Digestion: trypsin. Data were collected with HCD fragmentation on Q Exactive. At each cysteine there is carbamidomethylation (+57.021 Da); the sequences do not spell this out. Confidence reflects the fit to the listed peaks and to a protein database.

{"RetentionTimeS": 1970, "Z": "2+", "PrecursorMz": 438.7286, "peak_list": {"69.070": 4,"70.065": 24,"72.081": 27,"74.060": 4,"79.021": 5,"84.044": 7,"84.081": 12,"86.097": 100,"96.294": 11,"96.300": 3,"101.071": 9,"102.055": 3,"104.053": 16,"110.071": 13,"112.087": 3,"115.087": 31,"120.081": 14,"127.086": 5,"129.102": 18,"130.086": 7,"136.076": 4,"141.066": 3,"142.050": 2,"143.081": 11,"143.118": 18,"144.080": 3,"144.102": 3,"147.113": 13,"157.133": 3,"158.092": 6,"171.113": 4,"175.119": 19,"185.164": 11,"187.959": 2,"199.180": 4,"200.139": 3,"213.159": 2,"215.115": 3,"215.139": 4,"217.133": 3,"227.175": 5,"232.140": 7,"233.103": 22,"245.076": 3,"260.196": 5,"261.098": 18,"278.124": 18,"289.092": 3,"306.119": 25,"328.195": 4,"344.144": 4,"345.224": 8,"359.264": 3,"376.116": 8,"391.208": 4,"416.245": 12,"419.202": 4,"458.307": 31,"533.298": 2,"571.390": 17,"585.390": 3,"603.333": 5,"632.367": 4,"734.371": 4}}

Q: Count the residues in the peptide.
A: Its length is 8 residues.

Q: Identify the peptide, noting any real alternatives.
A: AAMEDVLK (99%)

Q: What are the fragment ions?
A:
- 86.097: immonium L/I
- 115.087: a2
- 72.081: immonium V
- 129.102: y1-H2O
- 104.053: immonium M
- 147.113: y1
- 84.081: immonium K-NH3
- 143.081: b2
- 376.116: internal MED
- 84.044: immonium E-H2O
- 130.086: y1-NH3
- 603.333: y5
- 260.196: y2
- 344.144: internal EDV
- 734.371: y6
- 102.055: immonium E
- 359.264: y3